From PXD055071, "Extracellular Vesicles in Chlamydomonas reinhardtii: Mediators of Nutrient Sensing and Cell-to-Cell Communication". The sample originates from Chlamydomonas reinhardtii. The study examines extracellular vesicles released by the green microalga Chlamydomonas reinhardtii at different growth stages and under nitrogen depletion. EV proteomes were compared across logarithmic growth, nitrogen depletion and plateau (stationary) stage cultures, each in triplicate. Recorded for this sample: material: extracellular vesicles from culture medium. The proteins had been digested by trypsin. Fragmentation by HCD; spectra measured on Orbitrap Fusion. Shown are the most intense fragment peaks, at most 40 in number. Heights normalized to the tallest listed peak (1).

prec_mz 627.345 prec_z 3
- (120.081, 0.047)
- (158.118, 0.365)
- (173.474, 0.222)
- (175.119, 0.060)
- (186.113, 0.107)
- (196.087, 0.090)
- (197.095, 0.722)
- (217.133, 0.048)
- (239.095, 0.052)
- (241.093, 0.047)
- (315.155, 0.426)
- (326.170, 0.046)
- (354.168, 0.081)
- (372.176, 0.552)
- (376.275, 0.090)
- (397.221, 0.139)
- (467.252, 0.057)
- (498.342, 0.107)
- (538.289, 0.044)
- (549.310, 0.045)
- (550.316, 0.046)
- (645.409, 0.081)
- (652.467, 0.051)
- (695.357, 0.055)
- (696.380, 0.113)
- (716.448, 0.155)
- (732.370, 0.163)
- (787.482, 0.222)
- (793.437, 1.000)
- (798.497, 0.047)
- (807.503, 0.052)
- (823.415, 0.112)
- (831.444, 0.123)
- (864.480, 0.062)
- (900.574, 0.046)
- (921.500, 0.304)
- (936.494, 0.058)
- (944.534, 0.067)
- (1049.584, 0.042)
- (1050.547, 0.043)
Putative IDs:
#1 [TMT6plex]-ESTGQVLLQFLEMR (prob. 90%)
Formula: C80[13C]4H139N20[15N]O25S; Calculated monoisotopic mass: 1879.0076 Da; Bond coverage: 6 of 13; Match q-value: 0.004; Source protein: Small ribosomal subunit protein uS4c (rps4, P48270); Neutral mass: 1879.013 Da
Fragment matches: 120.081 [imm. F], 175.119 [y1], 695.357 [y5], 732.370 [b5], 823.415 [y6], 831.444 [b6], 936.494 [y7], 944.534 [b7], 1049.584 [y8]